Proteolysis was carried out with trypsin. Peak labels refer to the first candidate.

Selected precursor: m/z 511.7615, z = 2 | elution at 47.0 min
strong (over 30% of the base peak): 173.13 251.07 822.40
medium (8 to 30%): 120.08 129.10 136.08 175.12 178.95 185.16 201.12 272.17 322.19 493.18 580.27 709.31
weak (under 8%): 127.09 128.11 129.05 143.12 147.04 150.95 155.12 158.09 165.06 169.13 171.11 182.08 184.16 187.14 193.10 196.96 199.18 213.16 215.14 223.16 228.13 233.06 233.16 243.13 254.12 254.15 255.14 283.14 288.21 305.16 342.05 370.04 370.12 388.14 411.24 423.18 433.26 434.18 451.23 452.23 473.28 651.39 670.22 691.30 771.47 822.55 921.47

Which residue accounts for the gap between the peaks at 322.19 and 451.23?
A gap of 129.04 fits glutamate (E), residue mass 129.04.

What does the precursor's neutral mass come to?
The value is 1021.508 Da, the product of (m/z − 1.00728) and 2.

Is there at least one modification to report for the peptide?
Nope.

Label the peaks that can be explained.
175.12 = y1 | 322.19 = y2 | 451.23 = y3 | 580.27 = y4 | 709.31 = y5 | 822.40 = y6 | 921.47 = y7 | 201.12 = b2 | 158.09 = y1-17 | 305.16 = y2-17 | 691.30 = y5-18 | 452.23 = y7-18^2+ | 173.13 = a2 | 185.16 = internal VI-28 | 213.16 = internal VI | 215.14 = internal IE-28 | 243.13 = internal IE | 120.08 = immonium F

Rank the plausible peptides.
  TVIEEEFR, 0.99

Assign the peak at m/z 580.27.
m/z 580.27: y4, the last 4 residues (EEFR), charge 1+.

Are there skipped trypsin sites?
No, none.